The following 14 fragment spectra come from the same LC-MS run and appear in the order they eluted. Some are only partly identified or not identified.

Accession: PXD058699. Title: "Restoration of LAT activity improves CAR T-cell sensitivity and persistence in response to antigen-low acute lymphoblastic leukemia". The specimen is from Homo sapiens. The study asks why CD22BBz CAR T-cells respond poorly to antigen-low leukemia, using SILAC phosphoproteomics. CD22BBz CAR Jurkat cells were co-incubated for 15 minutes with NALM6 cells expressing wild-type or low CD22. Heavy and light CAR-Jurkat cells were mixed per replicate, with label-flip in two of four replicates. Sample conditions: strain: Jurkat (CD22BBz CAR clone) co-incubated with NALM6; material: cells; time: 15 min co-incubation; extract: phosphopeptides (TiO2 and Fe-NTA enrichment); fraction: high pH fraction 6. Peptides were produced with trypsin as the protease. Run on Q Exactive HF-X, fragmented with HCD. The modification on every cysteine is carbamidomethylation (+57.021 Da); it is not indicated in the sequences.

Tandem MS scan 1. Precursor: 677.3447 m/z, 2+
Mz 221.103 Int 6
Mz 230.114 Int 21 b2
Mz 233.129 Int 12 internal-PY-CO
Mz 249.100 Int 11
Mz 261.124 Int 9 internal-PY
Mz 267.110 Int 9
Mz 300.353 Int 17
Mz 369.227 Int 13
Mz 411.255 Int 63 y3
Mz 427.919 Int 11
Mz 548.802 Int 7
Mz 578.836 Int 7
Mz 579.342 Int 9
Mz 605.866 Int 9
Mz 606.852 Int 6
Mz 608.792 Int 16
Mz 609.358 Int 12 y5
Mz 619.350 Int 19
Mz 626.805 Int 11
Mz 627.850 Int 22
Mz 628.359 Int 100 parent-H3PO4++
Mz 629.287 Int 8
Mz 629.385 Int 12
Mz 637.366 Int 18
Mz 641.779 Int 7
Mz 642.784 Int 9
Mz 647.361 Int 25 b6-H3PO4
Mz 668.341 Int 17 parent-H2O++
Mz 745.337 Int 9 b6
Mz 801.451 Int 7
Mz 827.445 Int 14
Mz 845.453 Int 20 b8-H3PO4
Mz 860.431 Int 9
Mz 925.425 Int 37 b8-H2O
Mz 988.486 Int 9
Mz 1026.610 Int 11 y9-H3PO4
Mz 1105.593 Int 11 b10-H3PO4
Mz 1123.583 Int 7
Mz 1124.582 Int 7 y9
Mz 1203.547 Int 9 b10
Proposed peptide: TQSVR(+6)S(ph)PTPYK(+4) (40%) or TQS(ph)VR(+6)SPTPYK(+4) (10%) or something else (50%)
Too few site-determining ions to place the modification firmly.

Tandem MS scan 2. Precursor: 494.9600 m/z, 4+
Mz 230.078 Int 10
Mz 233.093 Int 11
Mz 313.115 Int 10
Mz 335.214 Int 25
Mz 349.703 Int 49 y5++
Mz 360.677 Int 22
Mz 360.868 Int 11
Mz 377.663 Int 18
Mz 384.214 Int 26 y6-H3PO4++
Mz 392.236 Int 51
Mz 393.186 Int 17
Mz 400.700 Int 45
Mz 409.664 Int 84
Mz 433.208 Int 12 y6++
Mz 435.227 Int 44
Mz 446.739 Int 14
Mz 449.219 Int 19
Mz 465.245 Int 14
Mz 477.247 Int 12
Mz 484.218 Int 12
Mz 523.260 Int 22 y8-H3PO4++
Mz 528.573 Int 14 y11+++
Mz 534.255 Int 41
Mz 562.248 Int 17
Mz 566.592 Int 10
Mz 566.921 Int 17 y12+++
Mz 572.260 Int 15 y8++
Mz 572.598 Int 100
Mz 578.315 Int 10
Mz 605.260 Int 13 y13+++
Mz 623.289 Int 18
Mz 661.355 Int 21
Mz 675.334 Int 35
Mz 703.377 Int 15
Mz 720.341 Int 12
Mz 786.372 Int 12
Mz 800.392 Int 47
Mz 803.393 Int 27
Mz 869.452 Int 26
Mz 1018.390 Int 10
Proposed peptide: YDDYR(+6)DYDS(ph)PER(+6)ER(+6) (80%) or something else (20%)

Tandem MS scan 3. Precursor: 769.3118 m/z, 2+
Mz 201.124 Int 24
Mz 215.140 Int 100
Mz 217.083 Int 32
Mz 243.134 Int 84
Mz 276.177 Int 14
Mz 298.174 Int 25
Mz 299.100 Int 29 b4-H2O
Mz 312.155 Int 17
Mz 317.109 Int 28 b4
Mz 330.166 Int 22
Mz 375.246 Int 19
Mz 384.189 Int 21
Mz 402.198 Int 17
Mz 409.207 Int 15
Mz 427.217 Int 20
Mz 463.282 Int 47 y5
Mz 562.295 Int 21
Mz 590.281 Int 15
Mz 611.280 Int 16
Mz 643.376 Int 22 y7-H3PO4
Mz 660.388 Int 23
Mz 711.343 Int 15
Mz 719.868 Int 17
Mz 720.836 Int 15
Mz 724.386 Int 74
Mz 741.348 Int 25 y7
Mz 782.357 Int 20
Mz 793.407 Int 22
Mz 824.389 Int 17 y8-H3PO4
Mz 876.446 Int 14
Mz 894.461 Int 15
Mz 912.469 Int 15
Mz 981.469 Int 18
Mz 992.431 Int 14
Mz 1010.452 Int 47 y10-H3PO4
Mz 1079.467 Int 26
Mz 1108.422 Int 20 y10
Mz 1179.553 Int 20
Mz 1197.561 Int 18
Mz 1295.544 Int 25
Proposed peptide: GGDSIGET(ph)PT(ph)PGASK(+4) (85%) or something else (15%)
PTMs: phosphorylation on T8, phosphorylation on T10 and a SILAC label on K15
Calculated mass: 1536.6048 Da
Error: +2.8 ppm
Explained intensity: 22%
Protein: Splicing factor 3B subunit 1 (SF3B1, O75533)
Residues whose order the peaks leave open: G1-S4, G6-T8, P9-T10, P11-K15

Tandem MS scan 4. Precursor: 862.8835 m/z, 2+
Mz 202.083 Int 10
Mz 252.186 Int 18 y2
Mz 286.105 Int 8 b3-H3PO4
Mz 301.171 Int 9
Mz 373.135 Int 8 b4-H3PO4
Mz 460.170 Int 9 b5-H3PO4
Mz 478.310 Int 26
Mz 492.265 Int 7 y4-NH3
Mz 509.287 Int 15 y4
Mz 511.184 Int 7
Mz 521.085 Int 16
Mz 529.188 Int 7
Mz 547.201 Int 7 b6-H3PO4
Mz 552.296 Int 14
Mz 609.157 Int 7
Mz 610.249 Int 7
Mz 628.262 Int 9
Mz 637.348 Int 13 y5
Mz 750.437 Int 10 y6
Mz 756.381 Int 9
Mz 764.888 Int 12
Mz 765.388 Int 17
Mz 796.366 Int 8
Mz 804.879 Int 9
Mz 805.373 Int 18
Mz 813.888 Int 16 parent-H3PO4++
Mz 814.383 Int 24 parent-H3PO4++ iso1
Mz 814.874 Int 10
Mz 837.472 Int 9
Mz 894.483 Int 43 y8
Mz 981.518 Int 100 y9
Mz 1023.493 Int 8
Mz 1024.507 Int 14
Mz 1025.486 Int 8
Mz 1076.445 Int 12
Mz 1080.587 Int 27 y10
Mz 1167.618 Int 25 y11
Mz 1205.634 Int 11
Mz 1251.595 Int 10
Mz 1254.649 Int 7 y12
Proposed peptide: S(ph)TDSSSVSGSLQQETK(+4) (45%) or ST(ph)DSSSVSGSLQQETK(+4) (30%) or STDS(ph)SSVSGSLQQETK(+4) (25%)
Too few site-determining ions to place the modification firmly.
Protein: Caspase activity and apoptosis inhibitor 1 (CAAP1, Q9H8G2)

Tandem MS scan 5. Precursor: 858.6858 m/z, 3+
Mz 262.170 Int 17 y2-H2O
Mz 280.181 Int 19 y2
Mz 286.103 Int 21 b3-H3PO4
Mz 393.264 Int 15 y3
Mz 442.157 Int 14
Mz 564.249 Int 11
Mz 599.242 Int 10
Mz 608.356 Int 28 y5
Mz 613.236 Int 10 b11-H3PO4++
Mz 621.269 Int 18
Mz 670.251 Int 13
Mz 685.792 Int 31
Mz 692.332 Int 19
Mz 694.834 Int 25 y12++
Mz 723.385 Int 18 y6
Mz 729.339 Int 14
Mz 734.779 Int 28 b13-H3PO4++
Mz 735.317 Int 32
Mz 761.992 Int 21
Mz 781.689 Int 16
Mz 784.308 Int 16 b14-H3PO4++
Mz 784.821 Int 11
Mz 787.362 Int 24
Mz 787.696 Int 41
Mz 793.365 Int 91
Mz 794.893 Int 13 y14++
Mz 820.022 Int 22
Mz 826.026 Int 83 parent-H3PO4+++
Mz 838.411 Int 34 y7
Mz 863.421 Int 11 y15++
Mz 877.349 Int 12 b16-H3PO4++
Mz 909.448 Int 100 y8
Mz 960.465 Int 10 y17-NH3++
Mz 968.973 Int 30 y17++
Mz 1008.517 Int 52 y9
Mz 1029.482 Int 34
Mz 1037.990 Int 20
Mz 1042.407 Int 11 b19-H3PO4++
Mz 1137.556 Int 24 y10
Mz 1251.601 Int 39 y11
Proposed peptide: SS(ph)ESS(ph)PNHSLHNEVADDSQLEK(+4) (45%) or SSES(ph)S(ph)PNHSLHNEVADDSQLEK(+4) (25%) or S(ph)SESS(ph)PNHSLHNEVADDSQLEK(+4) (15%) or SS(ph)ES(ph)SPNHSLHNEVADDSQLEK(+4) (10%)
Too few site-determining ions to place the modification firmly.
Protein: Kinase D-interacting substrate of 220 kDa (KIDINS220, Q9ULH0)

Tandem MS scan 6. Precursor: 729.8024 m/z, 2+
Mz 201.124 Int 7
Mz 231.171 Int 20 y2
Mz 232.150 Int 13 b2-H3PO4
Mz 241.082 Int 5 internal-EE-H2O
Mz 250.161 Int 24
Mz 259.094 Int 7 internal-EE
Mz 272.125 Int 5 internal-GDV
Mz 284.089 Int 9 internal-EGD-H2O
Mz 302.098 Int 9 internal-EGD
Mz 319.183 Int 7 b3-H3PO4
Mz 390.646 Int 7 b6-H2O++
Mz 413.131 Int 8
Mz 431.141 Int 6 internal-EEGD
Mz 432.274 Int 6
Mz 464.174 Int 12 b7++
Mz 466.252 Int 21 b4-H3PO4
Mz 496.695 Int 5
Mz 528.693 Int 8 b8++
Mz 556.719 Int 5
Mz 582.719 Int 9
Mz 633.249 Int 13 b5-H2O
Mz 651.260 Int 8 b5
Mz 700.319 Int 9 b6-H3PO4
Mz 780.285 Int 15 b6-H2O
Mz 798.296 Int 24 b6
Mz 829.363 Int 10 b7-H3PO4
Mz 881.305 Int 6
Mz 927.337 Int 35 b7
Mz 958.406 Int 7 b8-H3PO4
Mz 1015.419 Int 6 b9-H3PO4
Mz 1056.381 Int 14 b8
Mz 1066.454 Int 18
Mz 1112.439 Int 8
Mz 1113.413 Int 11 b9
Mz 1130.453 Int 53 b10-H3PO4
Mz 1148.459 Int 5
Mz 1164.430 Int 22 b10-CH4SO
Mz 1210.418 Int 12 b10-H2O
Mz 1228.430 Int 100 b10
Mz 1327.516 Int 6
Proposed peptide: R(+6)S(ph)SFSM(ox)EEGDVL (65%) or R(+6)SS(ph)FSM(ox)EEGDVL (35%)
Too few site-determining ions to place the modification firmly.
Protein: Transcription factor EB (TFEB, P19484)

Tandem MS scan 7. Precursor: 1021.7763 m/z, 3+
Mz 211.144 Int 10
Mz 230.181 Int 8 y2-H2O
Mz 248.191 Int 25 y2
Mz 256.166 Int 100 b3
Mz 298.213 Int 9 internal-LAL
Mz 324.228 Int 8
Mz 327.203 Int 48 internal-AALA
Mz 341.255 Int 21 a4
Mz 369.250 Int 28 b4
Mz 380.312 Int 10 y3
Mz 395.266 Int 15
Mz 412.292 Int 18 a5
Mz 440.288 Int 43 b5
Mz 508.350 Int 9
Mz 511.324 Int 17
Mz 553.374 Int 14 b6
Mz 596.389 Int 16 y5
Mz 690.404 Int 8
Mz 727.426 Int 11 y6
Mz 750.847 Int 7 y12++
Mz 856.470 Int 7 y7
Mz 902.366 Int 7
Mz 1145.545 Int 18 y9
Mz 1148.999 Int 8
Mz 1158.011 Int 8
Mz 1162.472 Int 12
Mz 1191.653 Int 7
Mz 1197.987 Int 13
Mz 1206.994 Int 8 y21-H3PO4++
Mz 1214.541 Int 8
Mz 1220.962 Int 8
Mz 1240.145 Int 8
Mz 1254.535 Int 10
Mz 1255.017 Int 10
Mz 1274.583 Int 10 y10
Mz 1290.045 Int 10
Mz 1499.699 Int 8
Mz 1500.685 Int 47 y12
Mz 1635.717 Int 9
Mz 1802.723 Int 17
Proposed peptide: LAALALAS(ph)SENSSST(ph)PEECEEMSEK(+4)PK(+4) (10%) or LAALALAS(ph)S(ph)ENSSSTPEECEEMSEK(+4)PK(+4) (5%) or LAALALAS(ph)SENSS(ph)STPEECEEMSEK(+4)PK(+4) (5%) or LAALALASSENS(ph)SST(ph)PEECEEMSEK(+4)PK(+4) (5%) or something else (75%)
Too few site-determining ions to place the modification firmly.

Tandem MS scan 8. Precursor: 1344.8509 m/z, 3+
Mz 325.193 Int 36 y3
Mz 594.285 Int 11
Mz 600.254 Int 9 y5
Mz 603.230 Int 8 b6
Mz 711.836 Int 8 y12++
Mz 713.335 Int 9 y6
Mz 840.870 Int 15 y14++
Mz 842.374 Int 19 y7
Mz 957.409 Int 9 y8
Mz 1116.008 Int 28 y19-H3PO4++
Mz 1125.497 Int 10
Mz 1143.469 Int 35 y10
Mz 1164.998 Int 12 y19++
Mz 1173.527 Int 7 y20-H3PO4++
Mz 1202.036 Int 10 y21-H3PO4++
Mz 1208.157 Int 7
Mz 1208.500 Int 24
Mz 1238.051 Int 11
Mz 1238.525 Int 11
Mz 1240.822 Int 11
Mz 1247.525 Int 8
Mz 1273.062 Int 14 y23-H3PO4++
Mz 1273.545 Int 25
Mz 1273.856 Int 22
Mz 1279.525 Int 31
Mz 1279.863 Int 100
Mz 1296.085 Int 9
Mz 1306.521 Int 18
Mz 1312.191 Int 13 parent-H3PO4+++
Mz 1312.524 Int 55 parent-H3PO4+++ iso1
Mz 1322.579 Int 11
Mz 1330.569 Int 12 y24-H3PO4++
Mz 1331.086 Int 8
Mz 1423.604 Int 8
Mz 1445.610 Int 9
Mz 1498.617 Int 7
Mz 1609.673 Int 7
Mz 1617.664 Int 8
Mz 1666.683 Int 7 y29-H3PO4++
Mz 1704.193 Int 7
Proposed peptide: VDSEGDFS(ph)ENDDAAGDFR(+6)S(ph)GDEEFK(+4)GEDELCDSGR(+6) (85%) or something else (15%)
PTMs: phosphorylation on S8, a heavy SILAC label on R18, phosphorylation on S19, a SILAC label on K25 and a heavy SILAC label on R35
Calculated mass: 4031.5178 Da
Error: +3.2 ppm
Explained intensity: 46%
Protein: A-kinase anchor protein 8 (AKAP8, O43823)
Residues whose order the peaks leave open: V1-D6, F7-D16, F17-D21, F24-K25, G26-E27, C31-D32, S33-R35

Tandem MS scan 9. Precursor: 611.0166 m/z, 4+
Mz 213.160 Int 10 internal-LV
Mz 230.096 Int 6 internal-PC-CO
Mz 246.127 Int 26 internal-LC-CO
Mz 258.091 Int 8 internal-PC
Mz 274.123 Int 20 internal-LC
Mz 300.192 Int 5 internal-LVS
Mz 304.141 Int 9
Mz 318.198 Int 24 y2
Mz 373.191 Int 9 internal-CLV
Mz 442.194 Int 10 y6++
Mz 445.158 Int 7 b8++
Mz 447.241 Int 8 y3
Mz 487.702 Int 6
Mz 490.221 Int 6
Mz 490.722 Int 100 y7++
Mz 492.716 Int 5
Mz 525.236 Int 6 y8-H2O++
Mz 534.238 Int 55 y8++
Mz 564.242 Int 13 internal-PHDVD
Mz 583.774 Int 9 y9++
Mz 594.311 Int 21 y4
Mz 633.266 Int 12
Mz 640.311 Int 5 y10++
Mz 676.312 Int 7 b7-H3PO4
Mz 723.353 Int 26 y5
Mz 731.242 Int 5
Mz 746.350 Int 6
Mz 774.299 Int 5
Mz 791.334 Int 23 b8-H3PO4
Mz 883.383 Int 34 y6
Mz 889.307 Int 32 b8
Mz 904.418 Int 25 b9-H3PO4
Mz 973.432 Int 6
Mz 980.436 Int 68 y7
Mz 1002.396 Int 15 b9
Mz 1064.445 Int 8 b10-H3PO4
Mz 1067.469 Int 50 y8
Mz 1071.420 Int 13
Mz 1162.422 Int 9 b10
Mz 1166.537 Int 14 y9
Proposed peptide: SAS(ph)PHDVDLCLVSPCEFEHR(+6) (80%) or S(ph)ASPHDVDLCLVSPCEFEHR(+6) (20%)
Too few site-determining ions to place the modification firmly.
Protein: Microtubule-associated protein 1S (MAP1S, Q66K74)

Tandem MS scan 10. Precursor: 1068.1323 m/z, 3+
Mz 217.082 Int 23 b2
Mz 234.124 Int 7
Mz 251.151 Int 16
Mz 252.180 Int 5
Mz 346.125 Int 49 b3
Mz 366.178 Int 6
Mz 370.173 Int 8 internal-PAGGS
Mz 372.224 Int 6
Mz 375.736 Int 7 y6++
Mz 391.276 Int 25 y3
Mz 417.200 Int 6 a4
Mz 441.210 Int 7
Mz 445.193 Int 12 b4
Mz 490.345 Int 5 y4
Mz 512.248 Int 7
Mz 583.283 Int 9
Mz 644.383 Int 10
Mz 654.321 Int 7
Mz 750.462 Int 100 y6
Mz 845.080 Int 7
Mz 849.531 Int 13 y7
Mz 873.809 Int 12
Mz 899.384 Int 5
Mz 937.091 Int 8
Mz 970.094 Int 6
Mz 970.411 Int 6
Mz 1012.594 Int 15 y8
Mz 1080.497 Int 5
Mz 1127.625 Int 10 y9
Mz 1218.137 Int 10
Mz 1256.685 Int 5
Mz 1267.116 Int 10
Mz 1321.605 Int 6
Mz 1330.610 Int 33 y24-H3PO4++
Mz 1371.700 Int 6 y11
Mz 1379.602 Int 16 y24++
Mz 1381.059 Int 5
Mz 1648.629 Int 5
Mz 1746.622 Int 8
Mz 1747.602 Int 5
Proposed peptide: TDEVPAGGSR(+6)S(ph)EAEDEDDEDYVPYVPLR(+6) (45%) or TDEVPAGGS(ph)R(+6)SEAEDEDDEDYVPYVPLR(+6) (40%)
Too few site-determining ions to place the modification firmly.
Protein: Probable ATP-dependent RNA helicase DDX41 (DDX41, Q9UJV9)

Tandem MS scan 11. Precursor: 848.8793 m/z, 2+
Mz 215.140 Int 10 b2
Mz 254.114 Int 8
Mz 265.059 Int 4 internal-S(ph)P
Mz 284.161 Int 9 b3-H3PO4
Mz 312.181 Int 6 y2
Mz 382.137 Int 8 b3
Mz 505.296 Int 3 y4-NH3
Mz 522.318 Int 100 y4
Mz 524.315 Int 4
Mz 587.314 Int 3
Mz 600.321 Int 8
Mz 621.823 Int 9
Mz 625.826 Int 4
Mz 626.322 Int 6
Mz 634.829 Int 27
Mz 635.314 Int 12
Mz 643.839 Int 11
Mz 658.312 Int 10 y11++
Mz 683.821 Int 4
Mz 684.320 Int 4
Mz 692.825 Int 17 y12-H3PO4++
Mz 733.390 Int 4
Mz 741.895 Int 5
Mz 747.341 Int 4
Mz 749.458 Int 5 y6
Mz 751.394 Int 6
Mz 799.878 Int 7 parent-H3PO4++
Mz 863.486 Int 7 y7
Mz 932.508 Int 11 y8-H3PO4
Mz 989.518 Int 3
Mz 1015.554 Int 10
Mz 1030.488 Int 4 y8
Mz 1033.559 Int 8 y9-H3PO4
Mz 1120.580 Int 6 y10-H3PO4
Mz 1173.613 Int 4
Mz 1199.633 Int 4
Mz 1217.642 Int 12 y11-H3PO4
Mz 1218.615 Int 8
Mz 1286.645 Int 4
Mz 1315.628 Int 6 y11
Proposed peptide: TIS(ph)PSTS(ph)NNIPLMR(+6) (98%)
PTMs: phosphorylation on S3, phosphorylation on S7 and a heavy SILAC label on R14
Calculated mass: 1695.7400 Da
Error: +2.4 ppm
Explained intensity: 60%
Residues whose order the peaks leave open: T1-I2, P4-T6, N9-I10, P11-L12, M13-R14

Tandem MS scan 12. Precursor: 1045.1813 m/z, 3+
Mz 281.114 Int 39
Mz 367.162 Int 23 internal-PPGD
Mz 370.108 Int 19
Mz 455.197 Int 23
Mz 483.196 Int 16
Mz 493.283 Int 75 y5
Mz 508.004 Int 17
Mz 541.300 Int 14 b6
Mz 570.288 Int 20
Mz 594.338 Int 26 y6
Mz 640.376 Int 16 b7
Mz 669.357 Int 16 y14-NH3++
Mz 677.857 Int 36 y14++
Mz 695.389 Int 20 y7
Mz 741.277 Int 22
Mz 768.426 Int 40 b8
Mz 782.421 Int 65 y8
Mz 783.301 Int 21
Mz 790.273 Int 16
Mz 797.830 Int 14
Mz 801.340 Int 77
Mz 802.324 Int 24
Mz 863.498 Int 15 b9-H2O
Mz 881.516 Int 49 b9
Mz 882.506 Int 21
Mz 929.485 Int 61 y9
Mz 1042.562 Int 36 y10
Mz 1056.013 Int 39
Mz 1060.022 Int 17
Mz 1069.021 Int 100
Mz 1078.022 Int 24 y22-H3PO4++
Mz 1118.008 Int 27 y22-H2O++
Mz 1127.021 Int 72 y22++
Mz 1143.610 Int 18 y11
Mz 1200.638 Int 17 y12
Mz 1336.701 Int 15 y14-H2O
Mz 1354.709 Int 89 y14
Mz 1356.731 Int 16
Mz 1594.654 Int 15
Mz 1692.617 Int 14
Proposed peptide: VVLGDGVQLPPGDYSTT(ph)PGGTLFSTTPGGTR(+6) (45%) or VVLGDGVQLPPGDYS(ph)TTPGGTLFSTTPGGTR(+6) (30%) or VVLGDGVQLPPGDYST(ph)TPGGTLFSTTPGGTR(+6) (10%) or something else (15%)
Too few site-determining ions to place the modification firmly.
Protein: Eukaryotic translation initiation factor 4E-binding protein 1 (EIF4EBP1, Q13541)

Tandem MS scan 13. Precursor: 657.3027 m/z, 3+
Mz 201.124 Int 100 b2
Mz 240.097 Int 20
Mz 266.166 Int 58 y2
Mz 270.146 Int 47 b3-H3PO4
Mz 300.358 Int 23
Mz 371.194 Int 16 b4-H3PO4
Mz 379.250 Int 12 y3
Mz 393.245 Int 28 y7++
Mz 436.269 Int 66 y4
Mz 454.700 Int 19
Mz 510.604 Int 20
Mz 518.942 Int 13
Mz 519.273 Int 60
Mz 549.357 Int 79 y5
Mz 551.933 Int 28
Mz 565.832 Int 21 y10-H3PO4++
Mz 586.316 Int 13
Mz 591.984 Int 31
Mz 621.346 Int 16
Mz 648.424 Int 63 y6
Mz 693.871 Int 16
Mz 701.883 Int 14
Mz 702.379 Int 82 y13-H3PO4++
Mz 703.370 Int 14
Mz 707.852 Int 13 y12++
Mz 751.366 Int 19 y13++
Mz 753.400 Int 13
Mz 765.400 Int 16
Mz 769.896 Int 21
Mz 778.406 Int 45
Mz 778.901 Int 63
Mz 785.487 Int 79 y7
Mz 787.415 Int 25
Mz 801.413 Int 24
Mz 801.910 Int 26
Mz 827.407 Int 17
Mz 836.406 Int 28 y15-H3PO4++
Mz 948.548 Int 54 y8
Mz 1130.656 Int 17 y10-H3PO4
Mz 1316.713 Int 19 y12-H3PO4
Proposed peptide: SLS(ph)TSGES(ph)LYHVLGLDK(+4) (90%) or SLST(ph)SGES(ph)LYHVLGLDK(+4) (5%)
Too few site-determining ions to place the modification firmly.
PTMs: phosphorylation on S3, phosphorylation on S8 and a SILAC label on K17
Calculated mass: 1968.8785 Da
Error: +4.0 ppm
Explained intensity: 60%
Protein: DnaJ homolog subfamily C member 5 (DNAJC5, Q9H3Z4)
Residues whose order the peaks leave open: S1-L2, S3-T4, G6-L9, D16-K17

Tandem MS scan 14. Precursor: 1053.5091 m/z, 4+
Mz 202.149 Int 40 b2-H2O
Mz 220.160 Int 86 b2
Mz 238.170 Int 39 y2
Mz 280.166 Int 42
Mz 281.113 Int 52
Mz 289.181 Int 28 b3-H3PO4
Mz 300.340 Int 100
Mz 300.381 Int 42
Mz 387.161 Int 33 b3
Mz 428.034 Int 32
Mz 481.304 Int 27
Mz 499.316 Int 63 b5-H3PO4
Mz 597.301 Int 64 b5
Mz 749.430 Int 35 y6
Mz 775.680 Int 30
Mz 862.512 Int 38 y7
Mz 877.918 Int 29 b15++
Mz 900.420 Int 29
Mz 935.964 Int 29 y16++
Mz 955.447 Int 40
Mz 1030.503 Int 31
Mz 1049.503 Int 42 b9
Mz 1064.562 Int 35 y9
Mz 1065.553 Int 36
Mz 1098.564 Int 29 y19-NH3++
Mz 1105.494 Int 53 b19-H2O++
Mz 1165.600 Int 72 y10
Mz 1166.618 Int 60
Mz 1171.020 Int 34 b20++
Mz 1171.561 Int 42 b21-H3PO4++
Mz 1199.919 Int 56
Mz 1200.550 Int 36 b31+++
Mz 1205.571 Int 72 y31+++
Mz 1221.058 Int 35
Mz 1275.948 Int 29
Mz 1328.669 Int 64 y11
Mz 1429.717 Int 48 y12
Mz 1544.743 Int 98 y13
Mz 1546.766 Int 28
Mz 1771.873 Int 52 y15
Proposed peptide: SK(+4)S(ph)PLPPEEEAK(+4)DEEEDQTLVNLDTYTSDLHFQVSK(+4) (60%) or S(ph)K(+4)SPLPPEEEAK(+4)DEEEDQTLVNLDTYTSDLHFQVSK(+4) (30%)
Too few site-determining ions to place the modification firmly.
Protein: Heterogeneous nuclear ribonucleoprotein U-like protein 2 (HNRNPUL2, Q1KMD3)